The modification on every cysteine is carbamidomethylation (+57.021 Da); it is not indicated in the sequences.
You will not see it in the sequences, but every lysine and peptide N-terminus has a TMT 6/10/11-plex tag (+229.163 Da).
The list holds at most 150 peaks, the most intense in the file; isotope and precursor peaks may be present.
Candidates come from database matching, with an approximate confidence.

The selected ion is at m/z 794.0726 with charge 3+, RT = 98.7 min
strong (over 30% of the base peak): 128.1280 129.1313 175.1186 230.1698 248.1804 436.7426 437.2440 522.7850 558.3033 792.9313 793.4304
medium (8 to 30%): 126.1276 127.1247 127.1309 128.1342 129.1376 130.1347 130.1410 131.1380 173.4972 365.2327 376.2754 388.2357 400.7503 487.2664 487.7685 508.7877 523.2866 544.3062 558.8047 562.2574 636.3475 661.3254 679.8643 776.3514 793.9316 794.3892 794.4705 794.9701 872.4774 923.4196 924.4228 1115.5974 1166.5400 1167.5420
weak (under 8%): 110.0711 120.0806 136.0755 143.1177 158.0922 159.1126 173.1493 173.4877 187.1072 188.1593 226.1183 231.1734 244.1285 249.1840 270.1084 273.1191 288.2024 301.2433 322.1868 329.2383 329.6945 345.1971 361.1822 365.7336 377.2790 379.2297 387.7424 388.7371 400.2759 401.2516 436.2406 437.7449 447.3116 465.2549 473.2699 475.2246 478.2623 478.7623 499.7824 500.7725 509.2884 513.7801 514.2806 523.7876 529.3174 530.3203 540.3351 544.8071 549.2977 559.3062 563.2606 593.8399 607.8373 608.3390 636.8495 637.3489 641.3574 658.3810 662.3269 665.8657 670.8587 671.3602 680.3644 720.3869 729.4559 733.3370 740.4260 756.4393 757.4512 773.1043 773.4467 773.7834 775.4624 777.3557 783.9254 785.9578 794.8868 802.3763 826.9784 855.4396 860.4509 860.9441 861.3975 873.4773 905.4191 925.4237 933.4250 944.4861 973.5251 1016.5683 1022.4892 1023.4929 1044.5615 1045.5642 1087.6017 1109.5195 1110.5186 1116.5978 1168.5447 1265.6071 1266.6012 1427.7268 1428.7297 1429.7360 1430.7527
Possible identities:
1. RGTGGVDTAAVGSVFDVSNADR (firm)
Molecular formula: C96[13C]4H163N30[15N]O36
Theoretical neutral mass: 2379.1982 Da
Precursor mass error: -0.9 ppm
Matched intensity: 69%
Backbone bonds with an ion: 16 of 21
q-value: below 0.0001
Residues the ladder does not order: R1-G5, A20-D21
Fragment matches:
b7 2+: 436.7426
b10 2+: 558.3033
tag ion: 230.1698
b9 2+: 522.7850
b7 2+ iso1: 437.2440
reporter ion: 129.1313
reporter ion: 128.1280
y1: 175.1186
y6: 661.3254
reporter ion: 127.1309
b8 2+: 487.2664
y11: 1166.5400
reporter ion: 128.1342
reporter ion: 126.1276
reporter ion: 130.1347
y8: 923.4196
reporter ion: 131.1380
reporter ion: 129.1376
reporter ion: 127.1247
b10 2+ iso1: 558.8047
b7: 872.4774
reporter ion: 130.1410
b9 2+ iso1: 523.2866
y7: 776.3514
y11 iso1: 1167.5420
y8 iso1: 924.4228
b12 2+: 636.3475
y5: 562.2574
b13 2+: 679.8643
b8 2+ iso1: 487.7685
b10: 1115.5974
y6 iso1: 662.3269
b12 2+ iso1: 636.8495
b11 2+: 607.8373
b7 2+ iso2: 437.7449
y9: 1022.4892
b6: 757.4512
b13-H2O 2+: 670.8587
a10: 1087.6017
y10: 1109.5195
imm. F: 120.0806
a6: 729.4559
b7 iso1: 873.4773
b5-NH3: 641.3574
y12 iso1: 1266.6012
int. TAA-H2O: 226.1183
y12: 1265.6071
b9-H2O 2+: 513.7801
y7 iso1: 777.3557
b9: 1044.5615
b13 2+ iso1: 680.3644
b13-H2O 2+ iso1: 671.3602
b10 iso1: 1116.5978
b6 2+: 379.2297
b11 2+ iso1: 608.3390
tag ion iso1: 231.1734
b9 2+ iso2: 523.7876
b16 2+: 860.4509
y1-NH3: 158.0922
y11 iso2: 1168.5447
b8: 973.5251
b9-H2O 2+ iso1: 514.2806
y10 iso1: 1110.5186
b8-H2O 2+: 478.2623
b14-H2O 2+: 720.3869
b18-H2O 2+: 944.4861
b10 2+ iso2: 559.3062
y9 iso1: 1023.4929
int. SV-CO: 159.1126
b9 iso1: 1045.5642
b5: 658.3810
a9: 1016.5683
b5 2+: 329.6945
int. SV: 187.1072
y4: 475.2246
y2-NH3: 273.1191
b8-H2O 2+ iso1: 478.7623
int. TAA: 244.1285
y5 iso1: 563.2606
b6-NH3: 740.4260
y8 iso2: 925.4237
y3: 361.1822
b10-H2O 2+: 549.2977
b12 2+ iso2: 637.3489

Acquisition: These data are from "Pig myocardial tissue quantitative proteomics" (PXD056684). The sample was prepared from Sus scrofa domesticus. Sample details: strain: Large White; material: myocardial tissue. Protein cleavage by trypsin. The peptide ions were fragmented by HCD; the mass spectrometer was Orbitrap Fusion.